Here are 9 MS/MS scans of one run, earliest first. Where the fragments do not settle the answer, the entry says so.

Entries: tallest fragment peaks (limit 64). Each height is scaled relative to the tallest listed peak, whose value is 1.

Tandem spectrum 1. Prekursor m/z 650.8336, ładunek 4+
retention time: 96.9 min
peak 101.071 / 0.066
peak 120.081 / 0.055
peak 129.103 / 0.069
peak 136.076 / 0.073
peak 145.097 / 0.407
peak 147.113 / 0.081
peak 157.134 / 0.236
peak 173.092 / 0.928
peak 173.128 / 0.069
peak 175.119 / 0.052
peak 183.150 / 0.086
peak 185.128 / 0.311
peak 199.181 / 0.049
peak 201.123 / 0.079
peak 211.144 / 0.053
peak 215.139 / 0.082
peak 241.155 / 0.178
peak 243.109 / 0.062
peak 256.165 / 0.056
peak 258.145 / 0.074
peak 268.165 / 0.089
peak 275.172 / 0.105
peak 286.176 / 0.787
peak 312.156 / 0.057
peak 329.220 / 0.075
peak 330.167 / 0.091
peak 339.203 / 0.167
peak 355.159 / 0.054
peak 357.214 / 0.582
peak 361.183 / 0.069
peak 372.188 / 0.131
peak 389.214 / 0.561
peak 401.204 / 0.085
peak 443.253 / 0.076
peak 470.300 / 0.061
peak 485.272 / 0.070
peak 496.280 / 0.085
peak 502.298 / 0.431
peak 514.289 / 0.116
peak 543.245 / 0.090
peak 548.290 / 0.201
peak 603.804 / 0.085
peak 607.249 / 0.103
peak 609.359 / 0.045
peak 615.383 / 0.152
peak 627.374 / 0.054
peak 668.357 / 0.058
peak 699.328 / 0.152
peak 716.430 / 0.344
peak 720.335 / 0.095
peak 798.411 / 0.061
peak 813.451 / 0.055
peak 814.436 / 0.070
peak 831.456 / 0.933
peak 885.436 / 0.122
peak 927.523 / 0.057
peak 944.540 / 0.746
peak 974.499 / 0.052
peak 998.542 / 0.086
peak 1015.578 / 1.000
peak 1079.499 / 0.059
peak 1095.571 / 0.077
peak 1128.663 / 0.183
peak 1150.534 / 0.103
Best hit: no peptide assigned

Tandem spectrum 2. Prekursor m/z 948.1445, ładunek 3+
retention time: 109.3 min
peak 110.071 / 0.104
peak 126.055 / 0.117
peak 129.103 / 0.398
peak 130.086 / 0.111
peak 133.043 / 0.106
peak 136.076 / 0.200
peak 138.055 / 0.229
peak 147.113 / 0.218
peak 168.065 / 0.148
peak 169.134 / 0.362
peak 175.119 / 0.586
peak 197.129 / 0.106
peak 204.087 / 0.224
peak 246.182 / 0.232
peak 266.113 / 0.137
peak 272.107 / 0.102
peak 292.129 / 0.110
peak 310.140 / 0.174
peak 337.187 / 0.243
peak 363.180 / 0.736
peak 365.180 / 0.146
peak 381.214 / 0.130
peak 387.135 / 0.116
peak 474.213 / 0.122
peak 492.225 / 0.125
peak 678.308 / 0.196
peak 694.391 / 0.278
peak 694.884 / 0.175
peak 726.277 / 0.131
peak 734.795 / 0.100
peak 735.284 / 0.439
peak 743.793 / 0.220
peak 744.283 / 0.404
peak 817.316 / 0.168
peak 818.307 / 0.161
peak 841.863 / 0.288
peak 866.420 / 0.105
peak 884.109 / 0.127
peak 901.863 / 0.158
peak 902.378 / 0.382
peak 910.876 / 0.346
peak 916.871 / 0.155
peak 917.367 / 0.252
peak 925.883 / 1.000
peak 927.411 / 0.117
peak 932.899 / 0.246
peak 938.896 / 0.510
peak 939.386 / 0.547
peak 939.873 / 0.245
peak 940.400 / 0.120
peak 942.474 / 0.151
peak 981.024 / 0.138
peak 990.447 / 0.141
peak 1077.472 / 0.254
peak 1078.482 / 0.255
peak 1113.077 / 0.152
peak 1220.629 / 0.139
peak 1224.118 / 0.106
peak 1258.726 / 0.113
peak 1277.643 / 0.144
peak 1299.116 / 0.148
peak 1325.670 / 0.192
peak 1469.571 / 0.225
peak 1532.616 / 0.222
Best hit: no confident match

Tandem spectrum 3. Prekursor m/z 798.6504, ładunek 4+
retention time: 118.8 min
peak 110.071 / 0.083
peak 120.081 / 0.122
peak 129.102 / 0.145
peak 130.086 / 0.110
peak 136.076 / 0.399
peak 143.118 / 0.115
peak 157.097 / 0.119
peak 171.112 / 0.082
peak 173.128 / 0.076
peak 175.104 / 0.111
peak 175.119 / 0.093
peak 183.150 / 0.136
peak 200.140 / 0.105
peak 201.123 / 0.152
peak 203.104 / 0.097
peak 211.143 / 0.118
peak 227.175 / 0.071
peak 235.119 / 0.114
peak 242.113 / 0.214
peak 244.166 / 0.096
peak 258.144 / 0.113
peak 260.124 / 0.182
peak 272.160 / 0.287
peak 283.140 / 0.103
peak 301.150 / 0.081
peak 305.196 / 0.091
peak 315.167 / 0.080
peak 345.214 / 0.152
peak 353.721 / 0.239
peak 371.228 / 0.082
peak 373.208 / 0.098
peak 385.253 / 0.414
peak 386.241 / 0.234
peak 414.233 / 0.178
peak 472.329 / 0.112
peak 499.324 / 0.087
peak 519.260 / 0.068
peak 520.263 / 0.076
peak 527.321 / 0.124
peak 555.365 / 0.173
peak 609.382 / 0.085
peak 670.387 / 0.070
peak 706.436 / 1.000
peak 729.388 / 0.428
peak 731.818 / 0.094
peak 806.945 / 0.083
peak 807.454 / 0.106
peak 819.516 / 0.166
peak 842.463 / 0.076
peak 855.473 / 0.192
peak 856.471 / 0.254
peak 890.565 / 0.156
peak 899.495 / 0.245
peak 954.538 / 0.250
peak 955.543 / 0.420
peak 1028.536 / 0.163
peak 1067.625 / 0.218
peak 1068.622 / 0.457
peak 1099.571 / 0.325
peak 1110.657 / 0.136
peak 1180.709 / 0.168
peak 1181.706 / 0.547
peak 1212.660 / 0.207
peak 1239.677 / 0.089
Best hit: TTGIVMDSGDGVSHTVPIYEGYALPHAILR and a sodium ion in place of a proton (+21.982 Da), position not fixed by the fragments
Est. probability: 40%
Labelled peaks:
110.071	imm(H)
136.076	imm(Y)
175.119	y1
203.104	b2
242.113	b3-18
260.124	b3
272.160	TGI internal
305.196	y5(2+)
345.214	y6-17(2+)
353.721	y6(2+)
371.228	TGIV internal
373.208	b4
472.329	y4
527.321	y9(2+)
609.382	y5
706.436	y6
731.818	b15-18(2+)
806.945	y14(2+)
807.454	y14(2+) iso1
819.516	y7
856.471	y15(2+)
890.565	y8
1110.657	y10
1239.677	y11

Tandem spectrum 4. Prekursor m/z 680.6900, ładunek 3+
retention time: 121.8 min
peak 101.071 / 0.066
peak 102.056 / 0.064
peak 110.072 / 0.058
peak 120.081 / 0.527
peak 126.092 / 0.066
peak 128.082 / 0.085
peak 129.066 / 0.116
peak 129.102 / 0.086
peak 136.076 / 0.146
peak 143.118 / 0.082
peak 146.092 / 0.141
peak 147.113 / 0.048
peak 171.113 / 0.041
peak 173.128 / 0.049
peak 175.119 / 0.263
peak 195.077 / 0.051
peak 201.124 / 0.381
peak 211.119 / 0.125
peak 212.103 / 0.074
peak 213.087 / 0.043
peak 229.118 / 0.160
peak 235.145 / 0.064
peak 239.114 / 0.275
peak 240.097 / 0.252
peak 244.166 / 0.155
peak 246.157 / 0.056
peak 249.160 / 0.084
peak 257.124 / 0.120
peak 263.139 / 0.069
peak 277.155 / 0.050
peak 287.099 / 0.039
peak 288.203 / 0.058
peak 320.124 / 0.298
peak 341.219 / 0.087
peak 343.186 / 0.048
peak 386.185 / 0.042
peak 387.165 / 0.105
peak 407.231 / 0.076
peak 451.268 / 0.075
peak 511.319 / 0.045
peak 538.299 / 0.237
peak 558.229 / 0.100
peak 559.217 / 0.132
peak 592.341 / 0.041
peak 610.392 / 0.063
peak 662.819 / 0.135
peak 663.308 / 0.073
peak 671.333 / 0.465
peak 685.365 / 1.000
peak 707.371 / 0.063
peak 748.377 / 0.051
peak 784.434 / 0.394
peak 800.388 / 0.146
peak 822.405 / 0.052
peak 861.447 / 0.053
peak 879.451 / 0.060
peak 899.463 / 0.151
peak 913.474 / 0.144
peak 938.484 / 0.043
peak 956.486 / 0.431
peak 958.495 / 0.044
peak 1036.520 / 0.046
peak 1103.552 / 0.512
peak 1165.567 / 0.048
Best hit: DIVYIASLETLDN[Deamidated]GKPYK
Est. probability: 85%
Mods: deamidation on N13
Explained intensity: 14%
Labelled peaks:
102.056	imm(E)
129.102	y1-18
136.076	imm(Y)
147.113	y1
201.124	a2
229.118	b2
407.231	y3
592.341	y5
707.371	y6
822.405	y7
938.484	b17-18(2+)
1036.520	y9
1165.567	y10

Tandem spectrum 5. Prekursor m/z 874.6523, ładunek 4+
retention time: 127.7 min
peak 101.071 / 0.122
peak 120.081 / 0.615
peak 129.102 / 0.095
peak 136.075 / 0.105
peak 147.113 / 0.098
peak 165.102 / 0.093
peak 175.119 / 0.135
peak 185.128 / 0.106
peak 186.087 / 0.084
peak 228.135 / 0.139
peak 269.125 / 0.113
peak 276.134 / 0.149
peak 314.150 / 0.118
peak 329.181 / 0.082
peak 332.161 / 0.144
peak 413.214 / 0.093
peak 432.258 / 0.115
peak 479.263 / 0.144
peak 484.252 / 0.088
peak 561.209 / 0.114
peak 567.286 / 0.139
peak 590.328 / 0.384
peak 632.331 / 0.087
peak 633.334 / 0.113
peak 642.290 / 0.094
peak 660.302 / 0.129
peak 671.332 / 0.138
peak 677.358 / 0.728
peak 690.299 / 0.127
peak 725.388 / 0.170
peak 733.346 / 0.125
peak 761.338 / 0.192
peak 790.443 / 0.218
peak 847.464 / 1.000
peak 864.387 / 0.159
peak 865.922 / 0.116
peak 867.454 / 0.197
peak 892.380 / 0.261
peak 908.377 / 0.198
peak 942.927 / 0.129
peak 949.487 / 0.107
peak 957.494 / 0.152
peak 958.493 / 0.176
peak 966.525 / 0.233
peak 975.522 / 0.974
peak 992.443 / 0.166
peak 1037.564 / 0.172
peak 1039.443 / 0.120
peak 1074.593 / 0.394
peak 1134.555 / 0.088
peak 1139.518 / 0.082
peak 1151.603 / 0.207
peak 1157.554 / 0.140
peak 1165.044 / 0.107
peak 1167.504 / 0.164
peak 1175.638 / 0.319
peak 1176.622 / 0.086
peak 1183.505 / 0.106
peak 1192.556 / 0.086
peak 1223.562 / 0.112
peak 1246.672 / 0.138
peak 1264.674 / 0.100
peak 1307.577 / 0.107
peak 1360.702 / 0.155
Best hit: FRC[Carbamidomethyl]PEAMFQPSFLGM[Oxidation]ESAGIHETTYNSIMK
Est. probability: 30%
Close rivals: FRC[Carbamidomethyl]PEAMFQPSFLGMESAGIHETTYNSIM[Oxidation]K (prob. 5%)
Too few site-determining ions to place the modification firmly.
Labelled peaks (top candidate):
101.071	imm(Q)
120.081	imm(F)
129.102	y1-18
136.075	imm(Y)
147.113	y1
690.299	b5
733.346	a6
761.338	b6
864.387	a7
892.380	b7
942.927	y17(2+)
1039.443	b8
1165.044	y21(2+)
1167.504	b9
1223.562	y10

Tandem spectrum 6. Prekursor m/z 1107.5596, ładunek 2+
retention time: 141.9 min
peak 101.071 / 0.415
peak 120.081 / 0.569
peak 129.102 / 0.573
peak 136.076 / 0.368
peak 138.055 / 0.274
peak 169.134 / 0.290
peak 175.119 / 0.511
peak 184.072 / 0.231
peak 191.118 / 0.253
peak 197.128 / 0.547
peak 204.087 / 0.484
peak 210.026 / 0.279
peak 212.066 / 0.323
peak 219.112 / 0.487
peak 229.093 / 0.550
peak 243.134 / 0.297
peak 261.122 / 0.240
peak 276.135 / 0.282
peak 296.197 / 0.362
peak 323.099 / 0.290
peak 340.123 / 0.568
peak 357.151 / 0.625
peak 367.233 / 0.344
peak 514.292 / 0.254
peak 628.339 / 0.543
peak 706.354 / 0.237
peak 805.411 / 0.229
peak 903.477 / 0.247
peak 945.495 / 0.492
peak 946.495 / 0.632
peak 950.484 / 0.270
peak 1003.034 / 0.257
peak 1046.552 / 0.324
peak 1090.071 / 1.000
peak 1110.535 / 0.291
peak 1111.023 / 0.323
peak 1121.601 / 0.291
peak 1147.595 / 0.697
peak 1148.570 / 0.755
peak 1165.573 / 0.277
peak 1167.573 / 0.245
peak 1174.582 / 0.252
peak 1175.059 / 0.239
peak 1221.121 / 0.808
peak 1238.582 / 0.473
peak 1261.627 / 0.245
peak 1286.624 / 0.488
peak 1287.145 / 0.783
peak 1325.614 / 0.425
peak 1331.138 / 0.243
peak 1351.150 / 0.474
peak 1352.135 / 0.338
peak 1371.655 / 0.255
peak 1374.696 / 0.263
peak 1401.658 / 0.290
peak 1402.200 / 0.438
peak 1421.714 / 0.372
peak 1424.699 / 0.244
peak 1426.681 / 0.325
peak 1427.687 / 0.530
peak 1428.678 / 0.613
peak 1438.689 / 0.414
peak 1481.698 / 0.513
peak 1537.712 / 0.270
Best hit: DLYANIVISGGSTM[Oxidation]FPGIADR as its M+1 isotope
Est. probability: 30%
Close rivals: MFIAHKNVTERDAVPNTDR (prob. 15%)
Different peptides fit this precursor.
Labelled peaks (top candidate):
120.081	imm(F)
136.076	imm(Y)
175.119	y1
628.339	y6
1046.552	b10
1110.535	y10
1374.696	b14-64
1424.699	y14
1438.689	b14

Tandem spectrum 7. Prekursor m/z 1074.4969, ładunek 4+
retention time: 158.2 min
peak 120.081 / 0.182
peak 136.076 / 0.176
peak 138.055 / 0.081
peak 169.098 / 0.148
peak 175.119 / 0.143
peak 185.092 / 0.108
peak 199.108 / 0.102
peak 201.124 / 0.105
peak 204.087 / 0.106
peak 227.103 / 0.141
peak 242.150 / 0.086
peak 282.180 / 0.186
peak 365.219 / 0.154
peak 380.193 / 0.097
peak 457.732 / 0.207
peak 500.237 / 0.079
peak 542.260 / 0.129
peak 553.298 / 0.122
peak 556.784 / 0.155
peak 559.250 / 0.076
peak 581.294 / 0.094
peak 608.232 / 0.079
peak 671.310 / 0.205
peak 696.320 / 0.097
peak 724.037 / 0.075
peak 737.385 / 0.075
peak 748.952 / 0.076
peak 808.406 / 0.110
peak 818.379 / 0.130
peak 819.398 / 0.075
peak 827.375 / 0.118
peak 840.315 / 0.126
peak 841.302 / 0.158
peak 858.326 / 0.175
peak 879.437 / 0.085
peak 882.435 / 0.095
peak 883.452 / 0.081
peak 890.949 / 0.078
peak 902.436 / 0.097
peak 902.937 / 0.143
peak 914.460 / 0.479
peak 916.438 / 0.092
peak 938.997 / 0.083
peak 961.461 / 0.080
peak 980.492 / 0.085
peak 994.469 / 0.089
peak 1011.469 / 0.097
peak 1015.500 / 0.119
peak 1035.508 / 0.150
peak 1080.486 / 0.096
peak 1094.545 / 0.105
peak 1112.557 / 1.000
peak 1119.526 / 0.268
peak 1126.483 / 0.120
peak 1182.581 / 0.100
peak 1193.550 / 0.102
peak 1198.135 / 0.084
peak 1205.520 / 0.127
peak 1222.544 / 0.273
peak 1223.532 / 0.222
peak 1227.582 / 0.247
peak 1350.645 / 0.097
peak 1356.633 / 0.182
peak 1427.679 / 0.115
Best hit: YSQDNYSPPAVPAIM[Oxidation]EEFPSGPEITEAEDPTPEEEAALR as its M+2 isotope
Est. probability: 75%
Close rivals: YSQDNYSPPAVP[Oxidation]AIMEEFPSGPEITEAEDPTPEEEAALR as its M+2 isotope (prob. 15%)
Too few site-determining ions to place the modification firmly.
Labelled peaks (top candidate):
120.081	imm(F)
136.076	imm(Y)
169.098	PA internal
175.119	y1
185.092	SP internal
199.108	PT internal
227.103	PE internal
282.180	PAI internal
365.219	PPAV internal
457.732	y8(2+)
556.784	y10(2+)
581.294	PSGPEI internal
608.232	b5
840.315	b7-18
841.302	b7-17
858.326	b7
914.460	y8
1011.469	y37(4+)
1015.500	y9
1094.545	y10-18
1112.557	y10
1119.526	y21(2+)
1205.520	b11-17
1222.544	b11
1227.582	y11
1356.633	y12
1427.679	y13

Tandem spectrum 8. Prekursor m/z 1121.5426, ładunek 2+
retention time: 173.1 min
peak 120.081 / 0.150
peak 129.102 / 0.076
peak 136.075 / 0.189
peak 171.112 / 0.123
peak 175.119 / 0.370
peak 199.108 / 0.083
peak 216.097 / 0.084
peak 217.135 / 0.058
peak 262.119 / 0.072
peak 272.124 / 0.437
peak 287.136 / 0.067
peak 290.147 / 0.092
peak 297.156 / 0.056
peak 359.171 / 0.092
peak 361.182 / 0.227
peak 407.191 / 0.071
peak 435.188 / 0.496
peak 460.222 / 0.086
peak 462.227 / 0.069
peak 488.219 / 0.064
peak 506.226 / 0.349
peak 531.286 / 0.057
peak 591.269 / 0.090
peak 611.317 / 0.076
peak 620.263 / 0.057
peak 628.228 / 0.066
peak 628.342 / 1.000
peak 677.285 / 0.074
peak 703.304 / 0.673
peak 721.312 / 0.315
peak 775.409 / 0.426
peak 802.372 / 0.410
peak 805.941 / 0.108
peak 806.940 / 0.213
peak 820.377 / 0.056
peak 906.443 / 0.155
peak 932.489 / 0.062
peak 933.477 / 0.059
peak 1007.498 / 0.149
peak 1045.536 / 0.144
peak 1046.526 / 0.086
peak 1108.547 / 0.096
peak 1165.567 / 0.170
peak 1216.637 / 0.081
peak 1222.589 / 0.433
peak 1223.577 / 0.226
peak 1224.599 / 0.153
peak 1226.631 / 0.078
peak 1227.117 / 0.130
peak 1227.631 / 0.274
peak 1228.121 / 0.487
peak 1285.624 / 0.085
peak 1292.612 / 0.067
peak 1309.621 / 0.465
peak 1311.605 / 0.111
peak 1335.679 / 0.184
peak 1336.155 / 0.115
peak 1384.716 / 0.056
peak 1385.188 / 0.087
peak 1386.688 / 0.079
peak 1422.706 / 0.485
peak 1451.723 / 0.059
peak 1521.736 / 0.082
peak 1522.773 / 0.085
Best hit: [Carbamyl]-DLYANTVLSGGTTMFPGIADR
Est. probability: 85%
Mods: carbamylation on the N-terminus
Explained intensity: 67%
Labelled peaks:
120.081	imm(F)
136.075	imm(Y)
171.112	GI internal
175.119	y1
216.097	NT internal
272.124	b2
287.136	ANT internal
290.147	y2
361.182	y3
407.191	a3
435.188	b3
488.219	b4-18
506.226	b4
531.286	y5
611.317	y6-17
620.263	b5
628.342	y6
703.304	b6-18
721.312	b6
775.409	y7
802.372	b7-18
820.377	b7
906.443	y8
933.477	b8
1007.498	y9
1108.547	y10
1165.567	y11
1222.589	y12
1309.621	y13
1422.706	y14

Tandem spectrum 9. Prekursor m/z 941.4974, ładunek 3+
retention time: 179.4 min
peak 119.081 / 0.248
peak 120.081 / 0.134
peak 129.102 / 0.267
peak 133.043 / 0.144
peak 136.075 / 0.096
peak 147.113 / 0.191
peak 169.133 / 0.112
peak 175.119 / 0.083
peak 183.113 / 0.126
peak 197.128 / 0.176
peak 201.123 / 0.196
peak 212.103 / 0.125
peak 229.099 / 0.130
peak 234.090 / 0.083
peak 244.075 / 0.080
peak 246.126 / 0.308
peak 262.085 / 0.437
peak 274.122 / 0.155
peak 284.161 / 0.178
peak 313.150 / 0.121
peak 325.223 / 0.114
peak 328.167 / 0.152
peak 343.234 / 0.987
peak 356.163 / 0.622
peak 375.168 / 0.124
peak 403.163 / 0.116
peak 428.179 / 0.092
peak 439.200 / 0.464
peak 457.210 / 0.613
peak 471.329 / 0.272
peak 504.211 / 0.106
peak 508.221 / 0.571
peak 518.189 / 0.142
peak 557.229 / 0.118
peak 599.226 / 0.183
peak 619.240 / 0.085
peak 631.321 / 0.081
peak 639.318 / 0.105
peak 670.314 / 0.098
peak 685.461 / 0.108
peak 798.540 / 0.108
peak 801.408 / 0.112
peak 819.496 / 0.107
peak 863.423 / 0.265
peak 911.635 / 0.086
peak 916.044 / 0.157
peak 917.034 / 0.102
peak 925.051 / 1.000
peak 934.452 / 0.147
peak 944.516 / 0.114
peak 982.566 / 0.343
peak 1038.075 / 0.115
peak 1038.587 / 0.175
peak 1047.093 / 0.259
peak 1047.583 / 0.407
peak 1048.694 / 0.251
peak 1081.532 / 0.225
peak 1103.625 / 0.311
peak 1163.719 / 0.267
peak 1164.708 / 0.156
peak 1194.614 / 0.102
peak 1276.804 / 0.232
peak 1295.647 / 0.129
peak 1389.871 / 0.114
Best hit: C[Pyro-carbamidomethyl]IVTC[Carbamidomethyl]LEDPNTFLLDHLLTLKPVK
Est. probability: 70%
Labelled peaks:
120.081	imm(F)
129.102	y1-18
133.043	imm(C(cam))
147.113	y1
169.133	PV-28 internal
183.113	VT-18 internal
197.128	PV internal
201.123	VT internal
212.103	PN internal
229.099	a2
234.090	TC[Carbamidomethyl]-28 internal
244.075	TC[Carbamidomethyl]-18 internal
246.126	C[Carbamidomethyl]L-28 internal
262.085	TC[Carbamidomethyl] internal
274.122	C[Carbamidomethyl]L internal
313.150	PNT internal
325.223	y3-18
328.167	a3
343.234	y3
356.163	b3
375.168	TC[Carbamidomethyl]L internal
403.163	C[Carbamidomethyl]LE internal
428.179	DPNT internal
439.200	b4-18
457.210	b4
471.329	y4
504.211	TC[Carbamidomethyl]LE internal
518.189	C[Carbamidomethyl]LED internal
599.226	b5-18
685.461	y6
798.540	y7
819.496	y14(2+)
911.635	y8
916.044	y16-18(2+)
925.051	y16(2+)
982.566	y17(2+)
1038.075	y18-18(2+)
1038.587	y18-17(2+)
1047.093	y18(2+)
1048.694	y9
1103.625	y19(2+)
1163.719	y10
1276.804	y11
1389.871	y12

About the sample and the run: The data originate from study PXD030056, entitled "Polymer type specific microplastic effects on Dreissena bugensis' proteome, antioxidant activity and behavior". Source organism: Dreissena rostriformis bugensis. The digest was prepared with trypsin. These spectra were measured on Q Exactive HF-X.